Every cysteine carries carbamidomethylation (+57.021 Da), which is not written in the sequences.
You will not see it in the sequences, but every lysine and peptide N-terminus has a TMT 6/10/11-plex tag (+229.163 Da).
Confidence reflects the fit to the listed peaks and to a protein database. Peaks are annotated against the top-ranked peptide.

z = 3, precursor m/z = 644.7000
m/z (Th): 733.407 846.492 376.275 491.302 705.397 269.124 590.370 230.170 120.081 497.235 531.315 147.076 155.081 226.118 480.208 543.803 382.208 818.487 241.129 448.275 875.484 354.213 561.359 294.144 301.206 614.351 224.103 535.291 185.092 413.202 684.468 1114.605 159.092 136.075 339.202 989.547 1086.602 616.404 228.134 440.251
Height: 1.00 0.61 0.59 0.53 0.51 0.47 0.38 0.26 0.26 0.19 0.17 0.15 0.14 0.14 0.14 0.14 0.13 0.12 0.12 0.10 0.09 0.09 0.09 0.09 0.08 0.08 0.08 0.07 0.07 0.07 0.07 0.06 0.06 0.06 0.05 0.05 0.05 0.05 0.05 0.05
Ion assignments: 376.275 -> y(1) +K | 491.302 -> y(2) +D | 590.370 -> y(3) +V | 705.397 -> y(4) +D | 818.487 -> y(5) +L | 989.547 -> y(7) +GN | 1086.602 -> y(8) +P | 543.803 -> y(8)^2 | 301.206 -> b(1) +A | 448.275 -> b(2) +F | 561.359 -> b(3) +L | 733.407 -> b(5) +GD | 846.492 -> b(6) +L | 1114.605 -> b(9) +PGN | 535.291 -> y(8)-NH3^2 | 155.081 -> internal PG | 228.134 -> internal NL | 269.124 -> internal PGN | 382.208 -> internal LPGN | 497.235 -> internal PGNLD | 120.081 -> F immonium | 230.170 -> cleaved tag
Ranked matches:
  AFLGDLPGNLDVDK, probability 99%
Mods: only the fixed ones
Matched intensity: 78%
Bond coverage: 11 of 13
Peptide ends: one end was not made by the enzyme

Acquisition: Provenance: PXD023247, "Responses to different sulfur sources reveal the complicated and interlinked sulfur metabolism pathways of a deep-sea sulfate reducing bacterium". The sample is from Oceanidesulfovibrio marinus. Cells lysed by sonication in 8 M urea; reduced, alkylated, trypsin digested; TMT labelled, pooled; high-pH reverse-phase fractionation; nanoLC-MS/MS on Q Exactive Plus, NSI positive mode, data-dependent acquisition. Recorded for this sample: run type: fraction series; strain: CS1; material: cells. Digestion protease: trypsin. Instrument and fragmentation method: Q Exactive Plus, HCD.